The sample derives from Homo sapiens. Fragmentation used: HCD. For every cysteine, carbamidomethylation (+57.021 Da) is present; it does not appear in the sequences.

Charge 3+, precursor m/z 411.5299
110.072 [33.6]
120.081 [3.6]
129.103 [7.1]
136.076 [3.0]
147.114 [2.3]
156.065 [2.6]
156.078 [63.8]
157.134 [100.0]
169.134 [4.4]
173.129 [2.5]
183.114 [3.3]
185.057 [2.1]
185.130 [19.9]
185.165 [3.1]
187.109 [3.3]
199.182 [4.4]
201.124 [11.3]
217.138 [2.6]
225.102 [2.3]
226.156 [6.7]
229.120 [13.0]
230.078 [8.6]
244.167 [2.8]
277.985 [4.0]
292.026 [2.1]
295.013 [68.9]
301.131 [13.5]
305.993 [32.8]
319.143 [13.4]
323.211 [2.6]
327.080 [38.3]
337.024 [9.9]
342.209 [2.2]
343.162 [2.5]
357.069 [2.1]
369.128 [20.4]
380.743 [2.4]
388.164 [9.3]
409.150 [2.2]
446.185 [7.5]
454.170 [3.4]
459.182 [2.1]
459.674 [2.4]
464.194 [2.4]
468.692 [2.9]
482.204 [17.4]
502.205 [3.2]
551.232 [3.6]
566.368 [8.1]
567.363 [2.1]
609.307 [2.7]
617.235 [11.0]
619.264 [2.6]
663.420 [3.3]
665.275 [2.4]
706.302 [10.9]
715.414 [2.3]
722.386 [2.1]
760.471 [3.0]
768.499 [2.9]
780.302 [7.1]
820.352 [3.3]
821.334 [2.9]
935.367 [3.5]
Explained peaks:
a2: 157.134
y1: 156.078
immonium H: 110.072
b2: 185.130
y3: 482.204
y2-H2O: 301.131
y2: 319.143
y5: 706.302
int SHY: 388.164
int NN(deam): 230.078
int SHYY: 551.232
y7: 935.367
int NN(deam)SH: 454.170
immonium Y: 136.076
y6: 821.334
y4: 619.264
int LNN(deam): 343.162
y3-H2O: 464.194
y7-NH3++: 459.674
int SH: 225.102
y7-H2O++: 459.182
Proposed sequence: ALLNN(deam)SHYYH, low / ALLN(deam)NSHYYH, low
These differ only in where the modification sits.
From protein: Dihydrolipoyl dehydrogenase, mitochondrial (DLD, P09622); Taxon: Homo sapiens